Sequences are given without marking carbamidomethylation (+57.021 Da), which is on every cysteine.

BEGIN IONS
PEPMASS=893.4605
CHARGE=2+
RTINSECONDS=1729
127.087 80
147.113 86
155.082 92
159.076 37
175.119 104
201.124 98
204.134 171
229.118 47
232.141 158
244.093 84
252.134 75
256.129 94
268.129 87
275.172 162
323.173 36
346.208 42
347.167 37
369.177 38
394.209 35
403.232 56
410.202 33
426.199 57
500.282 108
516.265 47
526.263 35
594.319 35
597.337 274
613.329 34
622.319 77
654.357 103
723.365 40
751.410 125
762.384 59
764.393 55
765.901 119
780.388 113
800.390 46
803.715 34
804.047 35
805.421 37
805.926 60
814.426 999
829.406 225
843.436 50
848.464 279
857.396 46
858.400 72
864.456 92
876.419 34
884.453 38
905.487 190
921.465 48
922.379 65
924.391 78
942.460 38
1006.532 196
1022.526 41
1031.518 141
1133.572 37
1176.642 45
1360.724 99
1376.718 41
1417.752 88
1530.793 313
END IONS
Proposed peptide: TGPP[Oxidation]GPSGITGPPGPPGAAGK
Reliability: 75%
Fragment annotation:
127.087 → GP-CO internal
147.113 → y1
155.082 → GP internal
159.076 → b2
204.134 → y2
252.134 → GPP internal
256.129 → b3
268.129 → GPP[Oxidation] internal
275.172 → y3
323.173 → PPGA internal
346.208 → y4
369.177 → b4
394.209 → PPGAA internal
403.232 → y5
426.199 → b5
500.282 → y6
597.337 → y7
654.357 → y8
751.410 → y9
762.384 → b9-H2O
765.901 → y18++
780.388 → b9
805.421 → y19-H2O++
805.926 → y19-H2O++ 13C
814.426 → y19++
848.464 → y10
884.453 → parent-H2O++
905.487 → y11
1006.532 → y12
1176.642 → y14
1360.724 → y16
1417.752 → y17
1530.793 → y18

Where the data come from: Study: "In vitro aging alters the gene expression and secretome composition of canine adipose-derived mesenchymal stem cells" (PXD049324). Source organism: Canis lupus familiaris. 48 h serum-free DMEM conditioned medium; TCA/deoxycholate precipitation, DTT/IAA, trypsin digestion; EASY-nLC 1200 C18 2 h gradient; Q Exactive Plus DDA top-12. Sample details: strain: adipose-derived mesenchymal stem cells; material: secretome (conditioned culture medium); health: healthy donor; medium: serum-free DMEM low glucose, 48 h; extract: TCA/deoxycholate protein precipitation, trypsin digest. For digestion, trypsin was used. The data come from Q Exactive Plus.